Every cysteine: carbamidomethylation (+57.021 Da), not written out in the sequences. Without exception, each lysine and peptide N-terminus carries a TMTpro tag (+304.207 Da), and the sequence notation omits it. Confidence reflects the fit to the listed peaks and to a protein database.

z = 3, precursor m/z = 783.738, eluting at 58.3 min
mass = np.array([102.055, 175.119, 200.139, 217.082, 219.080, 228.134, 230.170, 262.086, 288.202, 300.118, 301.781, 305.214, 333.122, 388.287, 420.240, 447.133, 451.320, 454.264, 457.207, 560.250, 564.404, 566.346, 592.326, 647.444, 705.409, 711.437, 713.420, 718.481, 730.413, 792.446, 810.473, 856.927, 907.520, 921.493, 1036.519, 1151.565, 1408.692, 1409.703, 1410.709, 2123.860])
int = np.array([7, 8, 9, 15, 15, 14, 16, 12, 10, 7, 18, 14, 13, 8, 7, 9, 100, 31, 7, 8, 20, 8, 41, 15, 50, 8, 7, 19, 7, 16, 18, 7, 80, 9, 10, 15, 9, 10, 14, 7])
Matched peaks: 451.320 y1+ +K; 564.404 y2+ +I; 711.437 y3+ +M(+15.99); 420.240 b1+ +D; 592.326 b3+ +TA; 705.409 b4+ +I; 792.446 b5+ +S; 921.493 b6+ +E; 1036.519 b7+ +D; 647.444 y3-CH4SO+; 718.481 y4-CH4SO+; 1410.709 y10-H2O+; 447.133 internal SEDD; 102.055 E immonium; 305.214 intact tag
Plausible peptides:
#1 DTAISEDDSETVAM(+15.99)IK: 99%
Calculated mass: 2348.1914 Da; Share of listed intensity explained: 49%; Bond coverage: 9 of 15

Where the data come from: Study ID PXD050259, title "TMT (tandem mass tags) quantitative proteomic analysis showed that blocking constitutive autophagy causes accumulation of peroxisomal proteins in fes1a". Organism(s): Arabidopsis thaliana. The sample: material: seedlings; medium: MS solid medium. The sample was digested using trypsin. Peptides were fragmented with HCD and the spectra were recorded on Q Exactive HF.